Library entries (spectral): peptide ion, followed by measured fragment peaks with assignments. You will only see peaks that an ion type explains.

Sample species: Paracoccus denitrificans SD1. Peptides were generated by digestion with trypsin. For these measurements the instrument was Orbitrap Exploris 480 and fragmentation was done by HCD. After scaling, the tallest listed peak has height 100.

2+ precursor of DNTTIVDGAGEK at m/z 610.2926
675.331 | 100 "y7"
788.412 | 67 "y8"
889.465 | 53 "y9"
230.077 | 52 "b2"
576.263 | 42 "y6"
461.235 | 36 "y5"
86.097 | 24 "imm. L/I"
990.504 | 22 "y10"
414.162 | 18 "b4-H2O"
313.115 | 18 "b3-H2O"
129.102 | 17 "y1-H2O"
333.175 | 15 "y3"
415.147 | 8 "b4-NH3"
331.126 | 7 "b3"
147.113 | 7 "y1"
88.040 | 5 "a1"
314.098 | 5 "b3-NH3"
130.087 | 5 "y1-NH3"
212.067 | 4 "b2-H2O"
102.056 | 4 "imm. E"
Conf.: almost certain, 99%

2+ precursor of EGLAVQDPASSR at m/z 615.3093
517.273 | 100 "y5"
760.358 | 63 "y7"
86.097 | 38 "imm. L/I"
859.428 | 35 "y8"
930.461 | 32 "y9"
187.071 | 28 "b2"
300.155 | 26 "b3"
353.182 | 26 "b4-H2O"
632.298 | 26 "y6"
282.145 | 22 "b3-H2O"
371.194 | 16 "b4"
171.113 | 9 "int(GL)"
175.119 | 9 "y1"
743.333 | 8 "y7-NH3"
169.061 | 8 "b2-H2O"
143.118 | 7 "int(GL-CO)"
102.056 | 6 "a1"
242.149 | 5 "int(GLA)"
442.266 | 5 "a5"
228.134 | 5 "int(VQ)"
343.198 | 4 "a4"
272.160 | 4 "a3"
185.128 | 4 "int(LA)"
262.149 | 4 "y2"
470.261 | 2 "b5"
343.160 | 2 "int(VQD)"
299.173 | 2 "int(AVQ)"
414.199 | 2 "int(AVQD)"
452.245 | 2 "b5-H2O"
742.347 | 2 "y7-H2O"
244.093 | 2 "int(QD)"
101.071 | 2 "imm. Q"
Conf.: almost certain, 99%

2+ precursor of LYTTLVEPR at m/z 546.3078
86.097 | 100 "imm. L/I"
249.159 | 67 "a2"
815.462 | 66 "y7"
136.076 | 64 "imm. Y"
158.092 | 50 "y1-NH3"
272.171 | 46 "y2"
201.123 | 41 "int(VE-CO)"
175.119 | 39 "y1"
714.414 | 24 "y6"
500.283 | 22 "y4"
229.118 | 21 "int(VE)"
613.368 | 19 "y5"
277.155 | 18 "b2"
978.524 | 8 "y8"
84.045 | 8 "imm. E-H2O"
255.146 | 8 "y2-NH3"
537.304 | 8 "parent-H2O 2+"
401.214 | 7 "y3"
480.759 | 7 "y8-H2O 2+"
102.055 | 6 "imm. E"
461.242 | 5 "b4-H2O"
215.140 | 5 "int(TL)"
197.129 | 5 "int(TL-H2O)"
Conf.: almost certain, 99%

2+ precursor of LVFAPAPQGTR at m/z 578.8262
726.388 | 100 "y7"
944.493 | 41 "y9"
363.698 | 28 "y7 2+"
86.095 | 24 "imm. L/I"
360.228 | 23 "b3"
558.299 | 19 "y5"
797.424 | 17 "y8"
279.653 | 9 "y5 2+"
629.334 | 6 "y6"
399.217 | 4 "y8 2+"
431.266 | 4 "b4"
318.182 | 3 "int(VFA)"
709.361 | 3 "y7-NH3"
403.272 | 3 "a4"
541.271 | 2 "y5-NH3"
226.117 | 1 "int(PQ)"
Conf.: almost certain, 99%

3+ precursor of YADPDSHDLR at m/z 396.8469
136.076 | 100 "imm. Y"
420.203 | 42 "y7 2+"
288.203 | 24 "y2"
207.113 | 20 "a2"
86.097 | 14 "imm. L/I"
742.346 | 12 "y6"
627.319 | 11 "y5"
213.087 | 10 "int(DP)"
314.163 | 8 "y5 2+"
175.119 | 8 "y1"
552.206 | 8 "int(PDSHD)"
411.198 | 7 "y7-H2O 2+"
235.107 | 7 "b2"
185.091 | 7 "int(DP-CO)"
110.072 | 6 "imm. H"
403.230 | 6 "y3"
540.290 | 6 "y4"
187.071 | 5 "int(AD)"
839.403 | 5 "y7"
477.718 | 4 "y8 2+"
371.676 | 4 "y6 2+"
159.076 | 3 "int(AD-CO)"
270.648 | 3 "y4 2+"
513.233 | 2 "y9 2+"
328.114 | 2 "int(DPD)"
350.134 | 2 "b3"
340.125 | 1 "int(DSH)"
225.097 | 1 "int(SH)"
280.471 | 1 "y7 3+"
112.087 | 1 "imm. R-NH3"
469.207 | 1 "y8-NH3 2+"
Conf.: almost certain, 99%